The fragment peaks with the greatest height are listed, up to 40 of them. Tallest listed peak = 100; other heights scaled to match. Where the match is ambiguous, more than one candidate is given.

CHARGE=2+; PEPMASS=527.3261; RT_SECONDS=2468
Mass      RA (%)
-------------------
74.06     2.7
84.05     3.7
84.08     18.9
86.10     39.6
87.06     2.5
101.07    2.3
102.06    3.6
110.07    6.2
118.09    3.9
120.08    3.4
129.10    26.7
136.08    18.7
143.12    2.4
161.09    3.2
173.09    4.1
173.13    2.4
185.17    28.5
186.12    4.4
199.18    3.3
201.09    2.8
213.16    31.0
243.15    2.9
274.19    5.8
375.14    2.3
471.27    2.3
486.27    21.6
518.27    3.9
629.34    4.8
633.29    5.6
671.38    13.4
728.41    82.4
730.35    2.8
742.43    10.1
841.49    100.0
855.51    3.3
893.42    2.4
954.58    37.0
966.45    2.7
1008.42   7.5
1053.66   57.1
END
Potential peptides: {"VLIGGKPDRV": "almost certain, 99%"}
Modified residues: none | Formula: C47H84N14O13 | Calculated mass: 1052.6342 Da | Mass error: +3.2 ppm | Bonds covered: 7 of 9 | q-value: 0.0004 | Protein: Heterogeneous nuclear ribonucleoprotein K (HNRNPK, P61978) | Organism: Homo sapiens | Observed mass: 1052.638 Da
Peaks accounted for:
- y1, 118.09
- y2, 274.19
- y4, 486.27
- y6, 671.38
- y7, 728.41
- y8, 841.49
- y9, 954.58
- b2, 213.16
- a2, 185.17
- int GK, 186.12
- int GGK, 243.15
- Imm-K-NH3, 84.08
- Imm-L/I, 86.10

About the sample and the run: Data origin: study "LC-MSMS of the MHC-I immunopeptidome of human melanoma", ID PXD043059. organism=Homo sapiens. Sample details: extract: MHC class I immunoprecipitated peptides. Digestion protocol: none (no protease). Data acquired on orbitrap.